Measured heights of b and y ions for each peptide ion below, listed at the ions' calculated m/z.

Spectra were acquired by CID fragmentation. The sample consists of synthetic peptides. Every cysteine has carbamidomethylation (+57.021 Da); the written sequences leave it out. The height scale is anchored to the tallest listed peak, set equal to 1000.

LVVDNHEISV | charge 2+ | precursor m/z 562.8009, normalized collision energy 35
205.118: 300 y2 / 213.160: 160 b2
312.228: 40 b3 / 318.202: 40 y3
404.203: 20 b7^2 / 427.255: 110 b4
447.245: 80 y4 / 456.725: 170 y8^2
460.745: 100 b8^2 / 504.261: 520 b9^2
506.259: 250 y9^2 / 541.298: 110 b5
584.304: 20 y5 / 678.357: 20 b6
698.347: 80 y6 / 807.400: 70 b7
813.374: 210 y7 / 912.442: 750 y8
920.484: 1000 b8 / 1007.516: 140 b9
1011.511: 20 y9

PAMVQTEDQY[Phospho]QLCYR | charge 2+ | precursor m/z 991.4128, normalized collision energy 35
300.138: 40 b3 / 338.182: 40 y2
399.206: 60 b4 / 498.213: 160 y3
527.265: 60 b5 / 611.297: 160 y4
628.312: 40 b6 / 677.760: 20 y9^2
728.284: 30 y10^2 / 739.356: 160 y5
757.355: 70 b7 / 792.313: 20 y11^2
841.848: 50 y12^2 / 872.382: 110 b8
907.368: 30 y13^2 / 942.886: 210 y14^2
982.385: 1000 y6 / 1000.440: 10 b9
1110.444: 70 y7 / 1225.471: 320 y8
1243.470: 40 b10 / 1354.513: 100 y9
1371.529: 60 b11 / 1455.561: 290 y10
1484.613: 90 b12 / 1583.620: 20 y11
1644.643: 40 b13 / 1682.688: 50 y12
1807.707: 20 b14

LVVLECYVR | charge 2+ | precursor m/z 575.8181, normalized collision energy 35
175.119: 50 y1 / 213.160: 290 b2
274.187: 50 y2 / 299.144: 10 y4^2
312.228: 240 b3 / 363.666: 30 y5^2
420.208: 50 y6^2 / 425.312: 110 b4
437.251: 100 y3 / 469.742: 500 y7^2
519.276: 110 y8^2 / 554.355: 250 b5
597.281: 230 y4 / 714.385: 50 b6
726.324: 500 y5 / 839.408: 560 y6
877.449: 60 b7 / 938.476: 1000 y7
976.517: 170 b8 / 1037.545: 30 y8

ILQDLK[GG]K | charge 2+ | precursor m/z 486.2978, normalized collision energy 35
147.113: 10 y1 / 227.175: 310 b2
355.234: 100 b3 / 373.214: 210 y5^2
389.251: 90 y2 / 429.756: 280 y6^2
470.261: 70 b4 / 502.335: 90 y3
583.345: 30 b5 / 617.362: 370 y4
745.420: 1000 y5 / 825.483: 100 b6
858.504: 80 y6

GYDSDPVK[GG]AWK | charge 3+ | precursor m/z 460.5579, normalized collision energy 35
221.092: 190 b2 / 323.687: 60 y4^2
333.192: 30 y2 / 336.119: 40 b3
373.221: 10 y5^2 / 404.229: 80 y3
421.748: 410 y6^2 / 423.151: 40 b4
479.261: 20 y7^2 / 488.722: 30 b8^2
522.777: 230 y8^2 / 524.241: 20 b9^2
538.178: 70 b5 / 580.291: 1000 y9^2
635.231: 20 b6 / 646.367: 50 y4
661.822: 10 y10^2 / 842.488: 10 y6

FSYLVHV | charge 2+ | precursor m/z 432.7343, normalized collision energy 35
235.108: 410 b2 / 255.145: 80 y2
315.684: 80 y5^2 / 354.214: 190 y3
359.200: 30 y6^2 / 374.195: 120 b6^2
398.171: 50 b3 / 467.298: 190 y4
511.255: 60 b4 / 610.324: 20 b5
630.361: 1000 y5 / 717.393: 200 y6
747.382: 60 b6